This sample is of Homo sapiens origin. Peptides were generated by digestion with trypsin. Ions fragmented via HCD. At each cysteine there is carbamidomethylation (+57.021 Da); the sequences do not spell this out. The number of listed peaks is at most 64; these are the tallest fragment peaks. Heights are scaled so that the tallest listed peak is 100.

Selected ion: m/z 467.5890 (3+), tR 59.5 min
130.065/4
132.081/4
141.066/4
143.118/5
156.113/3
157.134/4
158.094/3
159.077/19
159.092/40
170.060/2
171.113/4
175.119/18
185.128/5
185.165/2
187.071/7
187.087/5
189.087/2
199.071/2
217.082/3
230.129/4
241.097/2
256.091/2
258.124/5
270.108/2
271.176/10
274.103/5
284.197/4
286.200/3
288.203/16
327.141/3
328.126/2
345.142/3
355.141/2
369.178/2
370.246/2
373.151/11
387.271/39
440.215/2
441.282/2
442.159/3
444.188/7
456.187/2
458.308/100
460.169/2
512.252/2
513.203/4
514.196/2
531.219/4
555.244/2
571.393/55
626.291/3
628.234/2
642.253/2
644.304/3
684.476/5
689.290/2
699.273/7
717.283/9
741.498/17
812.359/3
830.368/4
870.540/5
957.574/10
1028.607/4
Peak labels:
175.119	y1
288.203	y2
387.271	y3
458.308	y4
571.393	y5
286.200	y5++
684.476	y6
741.498	y7
870.540	y8
957.574	y9
1028.607	y10
187.071	b2
373.151	b3
444.188	b4
531.219	b5
717.283	b7
830.368	b8
158.094	y1-NH3
271.176	y2-NH3
370.246	y3-NH3
441.282	y4-NH3
355.141	b3-H2O
642.253	b6-H2O
699.273	b7-H2O
812.359	b8-H2O
159.077	a2
689.290	a7
143.118	GL-CO internal
157.134	LA-CO internal
171.113	GL internal
185.128	LA internal
189.087	SE-CO internal
199.071	SE-H2O internal
217.082	SE internal
230.129	AW-CO internal
256.091	SEG-H2O internal
258.124	AW internal
274.103	SEG internal
284.197	GLL internal
345.142	ASEG internal
159.092	imm W
Matches:
1. DAWASEGLLAVLR [0.99]
Molecular formula: C63H101N17O19; Monoisotopic mass: 1399.7460 Da; From protein: RCC1 domain-containing protein 1 (RCCD1, A6NED2); Protein positions: 75-87; Observed mass: 1399.745 Da; Residues the ladder does not order: D1-A2